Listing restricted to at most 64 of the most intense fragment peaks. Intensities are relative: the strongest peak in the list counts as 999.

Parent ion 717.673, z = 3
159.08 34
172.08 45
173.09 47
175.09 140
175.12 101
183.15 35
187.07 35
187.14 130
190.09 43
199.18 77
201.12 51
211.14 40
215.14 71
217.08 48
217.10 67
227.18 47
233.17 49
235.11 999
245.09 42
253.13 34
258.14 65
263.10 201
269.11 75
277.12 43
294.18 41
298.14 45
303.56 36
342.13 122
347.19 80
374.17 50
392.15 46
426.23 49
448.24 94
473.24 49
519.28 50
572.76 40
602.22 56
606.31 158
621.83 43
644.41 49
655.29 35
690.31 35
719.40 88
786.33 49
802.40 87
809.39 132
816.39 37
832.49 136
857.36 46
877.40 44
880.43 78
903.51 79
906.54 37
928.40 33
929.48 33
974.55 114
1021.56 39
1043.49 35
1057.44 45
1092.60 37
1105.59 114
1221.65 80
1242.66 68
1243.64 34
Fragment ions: a2 235.11 | b2 263.10 | y6 606.31 | y10 974.55 | y11 1105.59 | y4 448.24 | y7 719.40 | y3 347.19 | y9 903.51 | y17++ 880.43 | int. LL-CO 199.18 | int. MH 269.11 | y12 1242.66 | y2-H2O 258.14 | int. SL 201.12 | y5 519.28 | int. AT 173.09 | int. LL 227.18 | b3 392.15 | int. FE 277.12 | y12++ 621.83 | b2-H2O 245.09 | int. AD 187.07 | int. SA 159.08
Putative peptide: DFEADSLMHMAALLSATAEK
Est. probability: 99%
Modified residues: none
Calculated monoisotopic mass: 2150.0024 Da
Matched intensity: 54%
Backbone bonds with an ion: 11 of 19
Protein match: Uncharacterized epimerase/dehydratase SAV0553 (SAV0553, Q99W56)
Position in protein: 66-85
Measured neutral mass: 2149.997 Da
Order taken from the database: D1-F2, A4-M8, A12-L13, A18-K20
Likely co-fragmented peptide: TIEADYVLVTVGR [z=2] - y1 175.12 | b2 215.14 | y6 644.41 | y8 906.54 | y9 1021.56 | y10 1092.60 | y11 1221.65

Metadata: Organism: Staphylococcus aureus. The sample: strain: SA191REV (sequence type 239); material: cells; medium: LB. Peptides were produced with trypsin as the protease. These spectra were measured on Q Exactive HF.